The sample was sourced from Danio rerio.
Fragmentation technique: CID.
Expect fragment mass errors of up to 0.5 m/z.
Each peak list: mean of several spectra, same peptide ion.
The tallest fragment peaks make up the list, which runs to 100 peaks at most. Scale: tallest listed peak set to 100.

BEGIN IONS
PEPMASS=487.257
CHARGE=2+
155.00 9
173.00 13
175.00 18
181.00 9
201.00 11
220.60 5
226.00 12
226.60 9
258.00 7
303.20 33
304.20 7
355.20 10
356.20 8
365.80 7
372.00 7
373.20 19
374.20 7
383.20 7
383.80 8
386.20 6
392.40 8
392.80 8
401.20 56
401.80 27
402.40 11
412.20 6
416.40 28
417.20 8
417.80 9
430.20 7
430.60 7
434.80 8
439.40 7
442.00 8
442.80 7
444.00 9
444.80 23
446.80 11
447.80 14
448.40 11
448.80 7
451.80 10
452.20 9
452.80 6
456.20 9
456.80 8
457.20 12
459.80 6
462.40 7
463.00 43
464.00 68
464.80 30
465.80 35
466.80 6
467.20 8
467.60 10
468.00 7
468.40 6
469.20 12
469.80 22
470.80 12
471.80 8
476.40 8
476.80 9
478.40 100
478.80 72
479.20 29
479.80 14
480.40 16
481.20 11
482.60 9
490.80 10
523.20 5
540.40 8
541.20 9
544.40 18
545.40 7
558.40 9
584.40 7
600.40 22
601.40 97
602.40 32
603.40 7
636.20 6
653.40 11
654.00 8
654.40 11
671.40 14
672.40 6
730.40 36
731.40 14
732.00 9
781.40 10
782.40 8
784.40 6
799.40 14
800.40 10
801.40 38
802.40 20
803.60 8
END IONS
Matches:
1. ATAEGQIQR, very high, 99%
Molecular formula: C39H68N14O15
Bond coverage: 8 of 8
Peak assignments:
b2 173.00
y1 175.00
y2 303.20
b4-H2O 355.20
y6++ 365.80
b4 373.20
y7++ 401.20
b5-H2O 412.20
y3 416.40
y3 M+1 417.20
b5 430.20
y8++ 451.80
prec-H2O++ 478.40
b6-NH3 541.20
y4 544.40
y4 M+1 545.40
y5-NH3 584.40
y5 601.40
y5 M+1 602.40
b7 671.40
b7 M+1 672.40
y6 730.40
y6 M+1 731.40
b8-H2O 781.40
y7-NH3 784.40
b8 799.40
y7 801.40
y7 M+1 802.40